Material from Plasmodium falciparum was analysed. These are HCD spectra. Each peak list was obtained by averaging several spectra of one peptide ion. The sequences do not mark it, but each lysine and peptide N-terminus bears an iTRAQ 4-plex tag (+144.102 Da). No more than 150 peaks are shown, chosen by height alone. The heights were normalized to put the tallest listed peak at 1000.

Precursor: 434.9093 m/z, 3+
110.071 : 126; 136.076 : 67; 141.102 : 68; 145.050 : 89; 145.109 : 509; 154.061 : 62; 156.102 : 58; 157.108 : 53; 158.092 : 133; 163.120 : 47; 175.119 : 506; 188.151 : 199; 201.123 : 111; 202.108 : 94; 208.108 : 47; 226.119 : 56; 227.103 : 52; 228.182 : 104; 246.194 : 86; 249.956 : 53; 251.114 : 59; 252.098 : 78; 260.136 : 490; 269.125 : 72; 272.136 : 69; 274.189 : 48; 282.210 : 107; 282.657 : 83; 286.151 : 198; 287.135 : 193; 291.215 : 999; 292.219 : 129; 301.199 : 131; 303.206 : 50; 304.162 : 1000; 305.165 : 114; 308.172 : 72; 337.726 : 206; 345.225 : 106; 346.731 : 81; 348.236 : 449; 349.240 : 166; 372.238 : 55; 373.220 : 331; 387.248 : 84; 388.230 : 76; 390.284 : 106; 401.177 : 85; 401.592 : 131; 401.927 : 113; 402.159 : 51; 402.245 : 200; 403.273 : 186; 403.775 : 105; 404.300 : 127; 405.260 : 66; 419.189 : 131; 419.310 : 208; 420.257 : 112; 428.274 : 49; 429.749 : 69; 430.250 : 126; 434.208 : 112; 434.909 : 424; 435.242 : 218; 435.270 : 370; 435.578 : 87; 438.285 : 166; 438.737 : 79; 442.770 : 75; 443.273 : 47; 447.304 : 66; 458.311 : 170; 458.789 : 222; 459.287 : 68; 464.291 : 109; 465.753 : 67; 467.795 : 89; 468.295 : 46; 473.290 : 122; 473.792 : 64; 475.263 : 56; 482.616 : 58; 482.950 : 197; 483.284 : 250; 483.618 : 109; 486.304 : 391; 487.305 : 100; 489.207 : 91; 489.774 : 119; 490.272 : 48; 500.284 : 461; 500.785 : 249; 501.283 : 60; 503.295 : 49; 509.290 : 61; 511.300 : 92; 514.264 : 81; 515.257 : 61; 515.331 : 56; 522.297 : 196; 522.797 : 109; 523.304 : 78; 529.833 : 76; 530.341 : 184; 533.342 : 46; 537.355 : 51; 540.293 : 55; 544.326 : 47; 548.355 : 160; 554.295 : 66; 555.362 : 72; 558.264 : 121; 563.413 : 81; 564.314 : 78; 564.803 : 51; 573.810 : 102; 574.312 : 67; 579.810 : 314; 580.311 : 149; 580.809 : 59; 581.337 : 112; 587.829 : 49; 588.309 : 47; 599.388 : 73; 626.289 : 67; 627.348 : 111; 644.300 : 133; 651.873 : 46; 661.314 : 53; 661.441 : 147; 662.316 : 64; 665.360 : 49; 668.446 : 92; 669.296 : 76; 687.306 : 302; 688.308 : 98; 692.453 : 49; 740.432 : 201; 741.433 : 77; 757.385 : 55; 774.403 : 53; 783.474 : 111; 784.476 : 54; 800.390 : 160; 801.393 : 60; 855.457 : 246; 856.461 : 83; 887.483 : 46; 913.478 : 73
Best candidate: DILIERDER
Match probability: 99%
Molecular formula: C52[13C]3H95N16[15N]O19
Monoisotopic mass: 1301.7061 Da
Ions assigned:
- 304.162: y2
- 145.109: whole tag
- 175.119: y1
- 260.136: b1
- 500.284: b7(2+)
- 434.909: prec(3+)
- 486.304: b3
- 373.220: b2
- 687.306: y5-NH3
- 500.785: b7(2+) M+1
- 435.242: prec(3+) M+1
- 286.151: y2-H2O
- 522.297: y8(2+)
- 287.135: y2-NH3
- 458.311: a3
- 800.390: y6-NH3
- 158.092: y1-NH3
- 419.189: y3
- 558.264: y4-NH3
- 305.165: y2 M+1
- 522.797: y8(2+) M+1
- 345.225: a2
- 487.305: b3 M+1
- 688.308: y5-NH3 M+1
- 435.578: prec(3+) M+2
- 401.177: y3-H2O
- 514.264: internal-IERD
- 523.304: y8(2+) M+2
- 442.770: b6(2+)
- 599.388: b4
- 913.478: y7-NH3
- 465.753: y7(2+)
- 801.393: y6-NH3 M+1
- 501.283: b7(2+) M+2
- 157.108: y1-H2O
- 402.159: y3-NH3
- 564.803: b8(2+)
- 443.273: b6(2+) M+1